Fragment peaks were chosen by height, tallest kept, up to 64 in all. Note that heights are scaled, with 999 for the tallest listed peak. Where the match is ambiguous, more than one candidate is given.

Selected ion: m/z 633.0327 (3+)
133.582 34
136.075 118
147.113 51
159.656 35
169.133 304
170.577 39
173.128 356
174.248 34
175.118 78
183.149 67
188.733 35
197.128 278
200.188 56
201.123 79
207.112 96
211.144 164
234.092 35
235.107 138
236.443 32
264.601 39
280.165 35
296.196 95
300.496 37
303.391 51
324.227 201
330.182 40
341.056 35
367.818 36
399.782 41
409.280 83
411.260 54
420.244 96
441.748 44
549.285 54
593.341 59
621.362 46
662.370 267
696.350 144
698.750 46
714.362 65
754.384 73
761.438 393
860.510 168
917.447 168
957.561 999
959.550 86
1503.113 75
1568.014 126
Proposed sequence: SLTDSPLLLPVVIESSVK
How sure: near certain
Alternative assignments: n/a
Formula: C86H149N19O28; Error: -3.0 ppm; Matched intensity: 69%; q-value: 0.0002; Source protein: Dolichyl-diphosphooligosaccharide--protein glycosyltransferase subunit 2 (G4LWX4); Measured neutral mass: 1896.076 Da; Order taken from the database: S1-L2, T3-L7, S15-V17
Labelled peaks:
957.561: y9
761.438: y7
173.128: a2
169.133: int. PV-CO
197.128: int. PV
662.370: y6
324.227: int. PLL
860.510: y8
211.144: int. PL
696.350: b7-H2O
420.244: y4
296.196: int. PVV
409.280: int. LPVV
201.123: b2
183.149: int. PL-CO
714.362: b7
549.285: y5
411.260: int. SPLL
147.113: y1

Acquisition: Sample from Schistosoma mansoni. Sample details: material: esophageal fragment of adult worm; time: adult, 45 days after mouse infection. Digestion was done with trypsin. Note that the instrument was Q Exactive HF.